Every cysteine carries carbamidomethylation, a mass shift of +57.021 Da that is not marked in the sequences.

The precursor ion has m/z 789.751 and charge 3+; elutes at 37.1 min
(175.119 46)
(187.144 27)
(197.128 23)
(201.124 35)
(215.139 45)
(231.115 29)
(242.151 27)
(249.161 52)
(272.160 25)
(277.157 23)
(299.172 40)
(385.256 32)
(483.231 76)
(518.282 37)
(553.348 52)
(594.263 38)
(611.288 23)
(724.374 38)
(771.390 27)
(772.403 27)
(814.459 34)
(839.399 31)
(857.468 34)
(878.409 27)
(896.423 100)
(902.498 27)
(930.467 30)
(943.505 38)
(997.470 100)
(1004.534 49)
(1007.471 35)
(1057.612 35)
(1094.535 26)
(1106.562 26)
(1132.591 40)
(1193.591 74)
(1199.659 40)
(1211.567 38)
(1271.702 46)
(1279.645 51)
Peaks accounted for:
  483.231 y5
  611.288 y6
  724.374 y7
  839.399 y8
  896.423 y9
  997.470 y10
  1211.567 y12
  1057.612 b11
  1271.702 b13
  594.263 y6-NH3
  878.409 y9-H2O
  272.160 int. TIG
  299.172 int. LQG
Likeliest peptide: IKVGSPTIGGFVDVTGDLQGAQAH (0.90)
Mods: none | Chemical formula: C104H167N29O34 | Backbone bonds with an ion: 9 of 23 | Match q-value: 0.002 | Order not shown by the fragments: I1-F11, G20-H24

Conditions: organism=Pocillopora acuta. Sample conditions: material: whole larvae (pool of 10); time: planula larva. Enzyme: trypsin. Acquired on Q Exactive HF with HCD.